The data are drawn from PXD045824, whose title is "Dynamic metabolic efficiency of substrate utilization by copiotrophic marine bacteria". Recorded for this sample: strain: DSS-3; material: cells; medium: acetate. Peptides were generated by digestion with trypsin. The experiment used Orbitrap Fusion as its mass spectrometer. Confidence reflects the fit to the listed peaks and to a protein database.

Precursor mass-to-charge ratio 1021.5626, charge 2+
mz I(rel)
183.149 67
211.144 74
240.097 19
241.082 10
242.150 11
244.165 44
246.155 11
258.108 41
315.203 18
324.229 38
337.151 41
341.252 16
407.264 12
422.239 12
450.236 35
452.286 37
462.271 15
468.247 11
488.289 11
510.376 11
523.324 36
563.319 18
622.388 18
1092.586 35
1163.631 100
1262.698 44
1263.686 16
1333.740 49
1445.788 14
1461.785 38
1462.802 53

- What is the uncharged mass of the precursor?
  Applying (m/z − 1.00728) × 2 yields 2041.111 Da.

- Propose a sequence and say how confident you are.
  EQPLLQAVASSLTELFAPK - 0.99

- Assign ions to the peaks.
  183.149 int(PL-CO) | 211.144 int(PL) | 240.097 b2-H2O | 241.082 b2-NH3 | 242.150 int(LQ) | 244.165 y2 | 258.108 b2 | 315.203 y3 | 324.229 int(PLL) | 337.151 b3-H2O | 450.236 b4-H2O | 452.286 int(QPLL) | 462.271 y4 | 468.247 b4 | 523.324 int(PLLQA) | 563.319 b5-H2O | 622.388 int(PLLQAV) | 1092.586 y10 | 1163.631 y11 | 1262.698 y12 | 1333.740 y13 | 1461.785 y14

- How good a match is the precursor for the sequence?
  Error +0.5 ppm vs. calculated m/z 1021.5621.

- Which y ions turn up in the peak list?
  y2, y3, y4, y10, y11, y12, y13 and y14.

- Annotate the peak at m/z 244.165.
  You are looking at y2 at m/z 244.165, which corresponds to the last 2 residues (PK), charge 1+.

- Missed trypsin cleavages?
  None were missed.